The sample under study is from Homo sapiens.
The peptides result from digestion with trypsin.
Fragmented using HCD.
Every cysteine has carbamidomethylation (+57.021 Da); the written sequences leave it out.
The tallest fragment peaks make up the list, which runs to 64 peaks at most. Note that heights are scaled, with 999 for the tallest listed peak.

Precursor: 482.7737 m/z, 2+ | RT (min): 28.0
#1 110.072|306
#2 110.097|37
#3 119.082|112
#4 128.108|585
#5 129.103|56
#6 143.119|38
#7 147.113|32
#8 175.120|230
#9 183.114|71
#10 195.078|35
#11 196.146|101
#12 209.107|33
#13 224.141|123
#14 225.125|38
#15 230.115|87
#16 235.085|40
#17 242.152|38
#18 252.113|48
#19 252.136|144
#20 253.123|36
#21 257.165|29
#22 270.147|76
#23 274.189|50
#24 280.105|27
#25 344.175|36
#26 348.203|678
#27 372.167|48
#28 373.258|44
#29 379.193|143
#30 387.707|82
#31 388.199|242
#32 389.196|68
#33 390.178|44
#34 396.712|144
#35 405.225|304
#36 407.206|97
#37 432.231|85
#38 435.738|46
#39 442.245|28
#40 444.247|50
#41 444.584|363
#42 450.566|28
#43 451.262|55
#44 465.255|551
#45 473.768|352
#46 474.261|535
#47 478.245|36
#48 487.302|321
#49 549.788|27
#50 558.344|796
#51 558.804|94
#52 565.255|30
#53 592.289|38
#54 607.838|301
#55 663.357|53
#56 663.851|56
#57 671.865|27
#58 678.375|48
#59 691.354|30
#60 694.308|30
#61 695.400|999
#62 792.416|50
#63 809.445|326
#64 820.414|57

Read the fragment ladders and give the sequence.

Precursor m/z 482.7737 at 2+ works out to 963.533 Da neutral mass.

Series: y; read from: C-terminus; start: water plus a proton (19.018):
y1 175.120: +156.102 = R
y2 274.189: +99.069 = V
y3 373.258: +99.069 = V
y4 487.302: +114.044 = N
y5 558.344: +71.042 = A
y6 695.400: +137.056 = H
y7 809.445: +114.045 = N
Spacing between the final y ion and MH+: 155.10 = L/I with the terminal +42.01

Stepping through the b ions from the N-terminus, beginning from a proton (1.007):
b ion 270.147: +269.140 = an open gap
b ion 407.206: +137.059 = H
b ion 478.245: +71.039 = A
b ion 592.289: +114.044 = N
b ion 691.354: +99.065 = V
Last b ion to MH+ minus water: 255.18 = a gap that fits R + V (order open)

Calculated mass 963.525 Da; matched peptide [+42.0106]-LNHANVVR. Note that the steps do not separate L from I.

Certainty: 99%
Fragment matches: 110.072 H immonium, 128.108 a1+, 175.120 y1+, 209.107 HA internal, 242.152 a2+, 252.113 NH internal, 252.136 b2-H2O+, 253.123 b2-NH3+, 257.165 y2-NH3+, 270.147 b2+, 274.189 y2+, 348.203 y6++, 373.258 y3+, 389.196 b3-H2O+, 390.178 b3-NH3+, 396.712 y7-NH3++, 405.225 y7++, 407.206 b3+, 473.768 parent-H2O++, 474.261 parent-NH3++, 478.245 b4+, 487.302 y4+, 558.344 y5+, 592.289 b5+, 663.357 a6+, 678.375 y6-NH3+, 691.354 b6+, 695.400 y6+, 792.416 y7-NH3+, 809.445 y7+